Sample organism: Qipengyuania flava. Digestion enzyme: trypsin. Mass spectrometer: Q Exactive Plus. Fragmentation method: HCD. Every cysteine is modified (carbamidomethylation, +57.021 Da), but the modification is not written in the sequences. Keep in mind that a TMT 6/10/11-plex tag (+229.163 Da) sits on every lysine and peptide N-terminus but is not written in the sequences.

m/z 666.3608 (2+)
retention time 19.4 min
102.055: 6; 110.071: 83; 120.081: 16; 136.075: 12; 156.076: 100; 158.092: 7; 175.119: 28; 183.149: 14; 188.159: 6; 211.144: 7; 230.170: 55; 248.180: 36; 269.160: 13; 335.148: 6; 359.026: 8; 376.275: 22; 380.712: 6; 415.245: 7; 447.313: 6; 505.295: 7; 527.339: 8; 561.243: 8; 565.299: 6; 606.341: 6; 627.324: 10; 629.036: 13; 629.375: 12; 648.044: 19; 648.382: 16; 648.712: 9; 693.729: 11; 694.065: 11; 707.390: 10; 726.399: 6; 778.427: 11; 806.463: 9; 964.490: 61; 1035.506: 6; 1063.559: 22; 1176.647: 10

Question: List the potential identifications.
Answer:
* FQTTAADVIH (99%)

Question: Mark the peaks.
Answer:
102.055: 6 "unassigned"; 110.071: 83 "imm H"; 120.081: 16 "imm F"; 136.075: 12 "unassigned"; 156.076: 100 "y1"; 158.092: 7 "unassigned"; 175.119: 28 "unassigned"; 183.149: 14 "unassigned"; 188.159: 6 "unassigned"; 211.144: 7 "unassigned"; 230.170: 55 "tag ion"; 248.180: 36 "unassigned"; 269.160: 13 "y2"; 335.148: 6 "unassigned"; 359.026: 8 "unassigned"; 376.275: 22 "unassigned"; 380.712: 6 "unassigned"; 415.245: 7 "unassigned"; 447.313: 6 "unassigned"; 505.295: 7 "b2"; 527.339: 8 "unassigned"; 561.243: 8 "unassigned"; 565.299: 6 "unassigned"; 606.341: 6 "b3"; 627.324: 10 "unassigned"; 629.036: 13 "unassigned"; 629.375: 12 "unassigned"; 648.044: 19 "unassigned"; 648.382: 16 "unassigned"; 648.712: 9 "unassigned"; 693.729: 11 "unassigned"; 694.065: 11 "unassigned"; 707.390: 10 "b4"; 726.399: 6 "unassigned"; 778.427: 11 "b5"; 806.463: 9 "unassigned"; 964.490: 61 "b7"; 1035.506: 6 "unassigned"; 1063.559: 22 "b8"; 1176.647: 10 "b9"

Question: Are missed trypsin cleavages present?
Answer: No.

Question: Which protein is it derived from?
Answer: Cytochrome c oxidase subunit 2 (EKJ_12630, A0A3T1CHE7), residues 236 to 245 (shared; other genes: 1).

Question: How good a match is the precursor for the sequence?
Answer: The error is -1.0 ppm, given a calculated m/z of 666.3615.